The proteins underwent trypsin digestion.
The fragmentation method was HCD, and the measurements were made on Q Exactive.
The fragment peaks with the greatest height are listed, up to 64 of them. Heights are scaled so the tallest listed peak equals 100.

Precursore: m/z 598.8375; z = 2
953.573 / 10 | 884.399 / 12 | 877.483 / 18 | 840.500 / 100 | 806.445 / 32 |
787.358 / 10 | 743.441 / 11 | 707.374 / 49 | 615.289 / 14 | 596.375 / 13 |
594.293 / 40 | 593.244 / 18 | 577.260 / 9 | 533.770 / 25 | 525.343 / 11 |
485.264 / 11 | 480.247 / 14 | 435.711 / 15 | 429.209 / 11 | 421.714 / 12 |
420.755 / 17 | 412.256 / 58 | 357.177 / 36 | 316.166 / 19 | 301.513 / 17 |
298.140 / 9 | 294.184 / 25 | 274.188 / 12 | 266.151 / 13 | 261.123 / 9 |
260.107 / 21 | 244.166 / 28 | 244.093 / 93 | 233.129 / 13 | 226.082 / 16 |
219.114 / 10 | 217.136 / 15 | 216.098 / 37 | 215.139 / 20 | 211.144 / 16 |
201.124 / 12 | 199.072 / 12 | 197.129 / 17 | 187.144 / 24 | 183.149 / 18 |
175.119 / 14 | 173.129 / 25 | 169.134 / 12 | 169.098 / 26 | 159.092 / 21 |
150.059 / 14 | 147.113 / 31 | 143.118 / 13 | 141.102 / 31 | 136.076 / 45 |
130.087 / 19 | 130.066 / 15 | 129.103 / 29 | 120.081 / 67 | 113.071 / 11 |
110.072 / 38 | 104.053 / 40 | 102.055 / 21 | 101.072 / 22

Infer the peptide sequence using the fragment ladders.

At charge 2+, a precursor m/z of 598.8375 gives a neutral mass of 1195.660 Da.

Reading from the C-terminal end, the y series starts at water plus a proton (19.018):
y1 147.113: +128.095 = K
y2 244.166: +97.053 = P
y4 412.256: +168.090 = a gap that could be A + P
y5 525.343: +113.087 = L/I
y6 596.375: +71.032 = A
y7 743.441: +147.066 = F
y8 840.500: +97.059 = P
y9 953.573: +113.073 = L/I
Interval from the last y ion to the full peptide (MH+): 243.09 = a gap that could be D + Q, or E + N, or G + W

We read the b series from the N-terminus, starting from a proton (1.007):
b2 244.093: +243.086 = a gap that could be D + Q, or E + N, or G + W
b3 357.177: +113.084 = L/I

Partial sequence: <243.086>LPFAL<168.090>PK. Mass does not tell L from I, so L stands for either.

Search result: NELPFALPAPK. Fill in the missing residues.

Gap 243.086 -> NE (243.086)
Gap 168.090 -> PA (168.090)
Peptide mass: 1195.660 Da (calculated).

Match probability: 0.99
Assignments:
102.055 imm(E)
120.081 imm(F)
129.103 y1-H2O
130.087 y1-NH3
147.113 y1
216.098 a2
226.082 b2-H2O
244.093 b2
244.166 y2
266.151 int PAP
316.166 int PFA
357.177 b3
412.256 y4
420.755 y8^2+
525.343 y5
596.375 y6
743.441 y7
840.500 y8
953.573 y9